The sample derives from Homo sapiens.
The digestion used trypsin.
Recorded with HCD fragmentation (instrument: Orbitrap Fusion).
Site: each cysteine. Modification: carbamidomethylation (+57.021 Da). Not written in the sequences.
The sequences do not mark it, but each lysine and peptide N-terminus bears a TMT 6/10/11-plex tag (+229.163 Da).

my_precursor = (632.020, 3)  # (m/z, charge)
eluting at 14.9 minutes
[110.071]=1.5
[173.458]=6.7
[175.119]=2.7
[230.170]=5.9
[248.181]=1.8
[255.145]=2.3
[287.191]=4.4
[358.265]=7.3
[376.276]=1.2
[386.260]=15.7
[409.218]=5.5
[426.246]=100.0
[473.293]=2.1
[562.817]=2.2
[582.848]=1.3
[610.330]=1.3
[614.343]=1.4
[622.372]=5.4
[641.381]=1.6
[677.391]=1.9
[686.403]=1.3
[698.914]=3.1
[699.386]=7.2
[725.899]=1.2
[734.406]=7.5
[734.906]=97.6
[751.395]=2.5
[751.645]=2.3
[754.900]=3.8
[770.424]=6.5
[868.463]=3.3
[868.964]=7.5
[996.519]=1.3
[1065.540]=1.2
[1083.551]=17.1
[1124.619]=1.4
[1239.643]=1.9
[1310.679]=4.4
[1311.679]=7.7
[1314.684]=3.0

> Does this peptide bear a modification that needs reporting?
Nope.

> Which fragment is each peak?
175.119 y1; 426.246 y4; 1124.619 y8; 562.817 y8++; 754.900 y12++; 287.191 b1; 386.260 b2; 641.381 b5; 770.424 b6; 996.519 b8; 677.391 b9++; 734.906 b10++; 255.145 y2-NH3; 409.218 y4-NH3; 725.899 b10-H2O++; 358.265 a2; 473.293 int. KD; 699.386 int. PEKD; 230.170 whole tag

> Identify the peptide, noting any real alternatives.
#1 GVPGTEPEKDPGPR (almost certain, 99%)